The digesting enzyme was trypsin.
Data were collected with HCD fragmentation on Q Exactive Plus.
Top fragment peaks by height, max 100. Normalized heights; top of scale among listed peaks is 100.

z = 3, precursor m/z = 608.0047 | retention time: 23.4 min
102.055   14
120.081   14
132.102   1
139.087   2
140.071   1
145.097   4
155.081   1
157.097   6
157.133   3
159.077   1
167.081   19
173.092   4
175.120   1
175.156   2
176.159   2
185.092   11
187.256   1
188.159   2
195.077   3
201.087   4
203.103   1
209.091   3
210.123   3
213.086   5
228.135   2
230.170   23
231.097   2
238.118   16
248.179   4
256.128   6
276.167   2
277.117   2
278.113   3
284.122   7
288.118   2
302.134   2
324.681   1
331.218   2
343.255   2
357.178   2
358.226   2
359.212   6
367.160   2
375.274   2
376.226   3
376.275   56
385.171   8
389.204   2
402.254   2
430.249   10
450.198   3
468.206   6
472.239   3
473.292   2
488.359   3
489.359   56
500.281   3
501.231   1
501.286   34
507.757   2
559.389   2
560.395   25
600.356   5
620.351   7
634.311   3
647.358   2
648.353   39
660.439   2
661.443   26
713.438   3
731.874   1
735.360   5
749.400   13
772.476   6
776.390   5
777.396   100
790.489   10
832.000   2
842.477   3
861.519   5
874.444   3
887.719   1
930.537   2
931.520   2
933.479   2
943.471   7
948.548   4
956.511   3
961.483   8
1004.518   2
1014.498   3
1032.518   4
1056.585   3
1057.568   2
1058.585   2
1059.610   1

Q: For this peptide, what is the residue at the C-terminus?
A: It is lysine (K).

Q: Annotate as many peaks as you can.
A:
mz,ion
102.055,imm(E)
120.081,imm(F)
145.097,internal TA-CO
155.081,internal TA-H2O
157.097,internal PS-CO
159.077,internal SA
167.081,internal PS-H2O
173.092,internal TA
185.092,internal PS
201.087,internal AE
203.103,internal ET-CO
213.086,internal ET-H2O
230.170,intact tag
231.097,internal ET
238.118,internal PSA-H2O
256.128,internal PSA
277.117,internal FE
284.122,internal AET-H2O
288.118,internal SAE
302.134,internal AET
331.218,a1
359.212,b1
376.275,y1
385.171,internal EPSA
402.254,a2
430.249,b2
473.292,a3
489.359,y2
501.286,b3
560.395,y3
648.353,b4
661.443,y4
749.400,a5
772.476,y5-H2O
777.396,b5
790.489,y5
861.519,y6
874.444,b6
930.537,y7-H2O
931.520,y7-NH3
933.479,a7
943.471,b7-H2O
948.548,y7
961.483,b7
1004.518,a8
1014.498,b8-H2O
1032.518,b8

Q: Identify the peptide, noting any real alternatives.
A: [+229.1629]-EAAFEPSAETALK[+229.1629]
Certainty: confident, 99%

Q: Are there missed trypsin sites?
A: No site was missed.